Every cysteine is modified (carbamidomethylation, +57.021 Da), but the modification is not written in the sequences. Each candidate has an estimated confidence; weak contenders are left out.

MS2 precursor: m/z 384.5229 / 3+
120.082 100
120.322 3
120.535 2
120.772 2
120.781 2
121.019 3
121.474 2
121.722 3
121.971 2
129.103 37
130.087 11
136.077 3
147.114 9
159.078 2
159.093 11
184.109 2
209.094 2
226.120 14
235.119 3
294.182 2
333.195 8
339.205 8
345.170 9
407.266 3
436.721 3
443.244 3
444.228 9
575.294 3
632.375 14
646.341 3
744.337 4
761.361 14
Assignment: FDKDANQWK, 80% / FDKEGNQWK, 20%
The fragments do not clearly separate these candidates.
Precursor neutral mass: 1150.547 Da
Fragment matches for the leading candidate: 120.082: imm F, 129.103: y1-H2O, 130.087: y1-NH3, 147.114: y1, 159.093: imm W, 333.195: y2, 436.721: y7-NH3++, 443.244: y3-H2O, 444.228: y3-NH3, 575.294: y4, 646.341: y5, 744.337: y6-NH3, 761.361: y6

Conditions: This sample is of Arabidopsis thaliana origin. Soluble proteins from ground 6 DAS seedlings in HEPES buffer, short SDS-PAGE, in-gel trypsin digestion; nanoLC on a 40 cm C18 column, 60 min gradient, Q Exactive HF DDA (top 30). Recorded for this sample: strain: Col-0; genotype: wild type; material: seedlings (cotyledons); treatment: lincomycin; time: 6 days after sowing; extract: soluble protein fraction. Protease for the digest: trypsin.